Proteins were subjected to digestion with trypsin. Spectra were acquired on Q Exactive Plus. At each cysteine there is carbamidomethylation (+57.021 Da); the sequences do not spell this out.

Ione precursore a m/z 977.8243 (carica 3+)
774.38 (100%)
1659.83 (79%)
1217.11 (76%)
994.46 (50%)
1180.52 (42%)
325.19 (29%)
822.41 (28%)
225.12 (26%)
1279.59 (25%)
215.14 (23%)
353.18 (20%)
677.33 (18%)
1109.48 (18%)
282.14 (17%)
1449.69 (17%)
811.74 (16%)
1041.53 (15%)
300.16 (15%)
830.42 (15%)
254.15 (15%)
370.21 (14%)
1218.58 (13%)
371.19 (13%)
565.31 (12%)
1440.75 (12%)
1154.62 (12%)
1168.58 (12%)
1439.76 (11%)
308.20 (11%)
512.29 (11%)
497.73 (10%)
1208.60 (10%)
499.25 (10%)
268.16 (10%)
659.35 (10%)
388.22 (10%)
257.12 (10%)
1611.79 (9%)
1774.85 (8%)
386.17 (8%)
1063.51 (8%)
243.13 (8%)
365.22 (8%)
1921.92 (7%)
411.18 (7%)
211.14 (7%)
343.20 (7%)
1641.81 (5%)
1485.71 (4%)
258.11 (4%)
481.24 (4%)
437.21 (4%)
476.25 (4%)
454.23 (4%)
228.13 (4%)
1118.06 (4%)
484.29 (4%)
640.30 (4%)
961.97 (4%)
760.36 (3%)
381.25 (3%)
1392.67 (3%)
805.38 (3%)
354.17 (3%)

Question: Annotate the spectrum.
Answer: {"1659.83": "y15+", "1217.11": "y22++", "994.46": "y8+", "1180.52": "y10+", "822.41": "y6+", "225.12": "b2-H2O+", "1279.59": "y11+", "215.14": "a2+", "353.18": "b4-H2O+", "677.33": "y5-NH3+", "1109.48": "y9+", "282.14": "b3-H2O+", "1449.69": "y13+", "300.16": "b3+", "830.42": "y15++", "370.21": "int LGAQ", "371.19": "b4+", "565.31": "y4+", "1168.58": "y21++", "308.20": "int PPL", "512.29": "int PPLGF", "497.73": "y8++", "1208.60": "y22-NH3++", "499.25": "b5+", "268.16": "int PLG", "659.35": "int PPLGFF", "257.12": "int GAQ", "1774.85": "y16+", "1063.51": "y19++", "243.13": "b2+", "365.22": "int PPLG", "1921.92": "y17+", "211.14": "int PL", "343.20": "a4+", "1641.81": "y15-H2O+", "258.11": "int QE", "481.24": "b5-H2O+", "437.21": "y3+", "640.30": "y11++", "381.25": "int PLGL", "1392.67": "y12+", "805.38": "y6-NH3+"}

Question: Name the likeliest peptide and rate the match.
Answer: ELGAQPPLGFFDPLGLVADGDQEKFDR (near certain, 99%)

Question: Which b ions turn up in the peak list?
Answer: b2, b3, b4 and b5.

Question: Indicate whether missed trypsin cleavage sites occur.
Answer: Yes, 1: after K24.

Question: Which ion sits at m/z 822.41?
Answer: At m/z 822.41 the ion is y6+, which denotes the last 6 residues (QEKFDR), charge 1+.

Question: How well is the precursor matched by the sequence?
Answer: +2.1 ppm, based on a calculated m/z of 977.8223.